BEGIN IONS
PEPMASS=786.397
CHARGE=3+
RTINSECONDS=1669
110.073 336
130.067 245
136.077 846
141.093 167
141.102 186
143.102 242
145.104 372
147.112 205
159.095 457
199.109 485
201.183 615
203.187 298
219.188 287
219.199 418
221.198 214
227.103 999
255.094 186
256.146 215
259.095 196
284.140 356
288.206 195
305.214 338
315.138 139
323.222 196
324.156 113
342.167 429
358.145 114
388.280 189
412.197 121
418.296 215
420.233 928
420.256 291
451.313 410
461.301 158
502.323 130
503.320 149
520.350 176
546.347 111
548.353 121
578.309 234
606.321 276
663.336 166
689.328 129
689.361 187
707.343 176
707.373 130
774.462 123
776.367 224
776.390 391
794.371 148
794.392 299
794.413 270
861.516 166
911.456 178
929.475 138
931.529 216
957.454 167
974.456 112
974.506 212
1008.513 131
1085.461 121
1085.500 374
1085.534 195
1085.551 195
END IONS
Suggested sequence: (itraq8)-DWTSYQPWQSK(itraq8)PEP (firm)
Elemental formula: C95[13C]14H157N25[15N]2O31; Theoretical neutral mass: 2356.1949 Da; Cleavages seen: 8 of 13; Protein: NADH dehydrogenase [ubiquinone] 1 alpha subcomplex subunit 12 (Ahy_A05g024848, A0A445D6V8); Protein's organism: Arachis hypogaea
Explained peaks: y2-H2O 227.103 | b1 420.233 | Y immonium 136.077 | W immonium 159.095 | y3 342.167 | b4-H2O 776.390 | b4 794.392 | b2 606.321 | int PWQSK(itraq8) 931.529 | b6 1085.534 | b3-H2O 689.361 | b5 957.454 | b11(2+) 1008.513 | b3 707.373 | y4 774.462 | int QPW 412.197 | y3-H2O 324.156

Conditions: Organism(s): Arachis hypogaea. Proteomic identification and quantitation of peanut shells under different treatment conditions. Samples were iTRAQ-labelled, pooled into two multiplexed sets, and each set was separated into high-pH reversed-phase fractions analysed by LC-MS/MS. Conditions of this sample: run type: fraction series; material: shell; extract: high-pH reversed-phase peptide fraction; itraq channels: mixed treatment conditions. The proteins were cleaved with trypsin. Instrument of acquisition: TripleTOF 5600.